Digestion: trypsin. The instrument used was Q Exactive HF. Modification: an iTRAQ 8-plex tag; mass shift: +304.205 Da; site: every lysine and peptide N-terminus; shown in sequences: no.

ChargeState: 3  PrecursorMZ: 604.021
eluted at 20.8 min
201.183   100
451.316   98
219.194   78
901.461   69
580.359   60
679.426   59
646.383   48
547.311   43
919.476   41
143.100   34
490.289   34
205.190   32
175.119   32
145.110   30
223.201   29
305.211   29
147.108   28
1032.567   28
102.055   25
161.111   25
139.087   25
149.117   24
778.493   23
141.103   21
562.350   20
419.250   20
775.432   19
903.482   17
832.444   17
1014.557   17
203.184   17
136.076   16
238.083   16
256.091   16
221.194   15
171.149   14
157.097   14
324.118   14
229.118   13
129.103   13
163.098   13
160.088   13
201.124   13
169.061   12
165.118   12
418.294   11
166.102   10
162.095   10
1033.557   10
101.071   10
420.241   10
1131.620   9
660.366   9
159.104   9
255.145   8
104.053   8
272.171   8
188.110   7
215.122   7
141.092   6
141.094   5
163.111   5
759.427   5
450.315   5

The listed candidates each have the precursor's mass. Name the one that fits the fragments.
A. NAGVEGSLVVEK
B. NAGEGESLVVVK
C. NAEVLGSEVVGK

It's A: NAGVEGSLVVEK. Match counts for b and y ions: 12 for A, 4 for B and 3 for C.

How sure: 0.99
Annotated peaks: 102.055 is imm. E, 129.103 is GV-CO internal, 157.097 is GV internal, 201.124 is SL internal, 229.118 is VE internal, 305.211 is tag ion, 419.250 is b1, 451.316 is y1, 490.289 is b2, 547.311 is b3, 562.350 is y2-H2O, 580.359 is y2, 646.383 is b4, 679.426 is y3, 778.493 is y4, 832.444 is b6, 901.461 is b7-H2O, 919.476 is b7, 1014.557 is b8-H2O, 1032.567 is b8, 1131.620 is b9